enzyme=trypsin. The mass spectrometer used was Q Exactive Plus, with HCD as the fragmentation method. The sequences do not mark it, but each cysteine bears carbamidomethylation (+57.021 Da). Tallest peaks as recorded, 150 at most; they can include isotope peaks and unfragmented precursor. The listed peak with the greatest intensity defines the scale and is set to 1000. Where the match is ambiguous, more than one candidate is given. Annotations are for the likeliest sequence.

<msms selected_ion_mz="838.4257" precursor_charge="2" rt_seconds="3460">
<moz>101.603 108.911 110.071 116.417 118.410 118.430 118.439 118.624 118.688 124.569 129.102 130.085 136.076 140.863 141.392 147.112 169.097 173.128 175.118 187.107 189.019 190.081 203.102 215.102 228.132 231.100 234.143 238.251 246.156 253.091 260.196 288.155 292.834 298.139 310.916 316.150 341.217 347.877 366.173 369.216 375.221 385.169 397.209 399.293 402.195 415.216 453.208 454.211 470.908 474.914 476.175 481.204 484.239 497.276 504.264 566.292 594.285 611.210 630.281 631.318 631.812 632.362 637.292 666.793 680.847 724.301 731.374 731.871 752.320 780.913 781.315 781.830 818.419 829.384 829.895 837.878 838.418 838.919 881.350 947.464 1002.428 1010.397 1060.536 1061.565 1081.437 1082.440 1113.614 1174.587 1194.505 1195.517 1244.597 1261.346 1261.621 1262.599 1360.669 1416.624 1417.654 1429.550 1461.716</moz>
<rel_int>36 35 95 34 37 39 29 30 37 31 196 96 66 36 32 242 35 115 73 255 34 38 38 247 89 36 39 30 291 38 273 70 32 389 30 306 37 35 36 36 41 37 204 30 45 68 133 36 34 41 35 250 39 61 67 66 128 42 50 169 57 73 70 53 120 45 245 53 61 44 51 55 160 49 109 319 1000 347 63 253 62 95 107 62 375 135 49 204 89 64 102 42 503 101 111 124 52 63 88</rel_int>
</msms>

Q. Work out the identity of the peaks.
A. 129.102 y1-H2O, 130.085 y1-NH3, 147.112 y1, 187.107 a2, 215.102 b2, 228.132 int(NL), 260.196 y2, 288.155 a3, 298.139 b3-H2O, 316.150 b3, 375.221 y3, 397.209 b4-H2O, 402.195 int(TVSN), 415.216 b4, 484.239 b5-H2O, 504.264 y4, 631.318 y11++, 632.362 y5, 680.847 y12++, 731.374 y13++, 731.871 y13++ M+1, 780.913 y14++, 818.419 y7, 829.895 prec-NH3++, 838.418 prec++, 838.919 prec++ M+1, 947.464 y8, 1060.536 y9, 1174.587 y10, 1244.597 y11-NH3, 1261.621 y11, 1360.669 y12, 1416.624 b13, 1461.716 y13

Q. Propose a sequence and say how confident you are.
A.
#1 DVTVSNLEGEKEDLK, 99%

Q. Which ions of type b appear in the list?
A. b2, b3, b4 and b13.

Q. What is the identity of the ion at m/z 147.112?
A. The peak at m/z 147.112 comes from y1, that is, the last residue (K), charge 1+.

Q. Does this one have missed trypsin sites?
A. 1 altogether: after K11.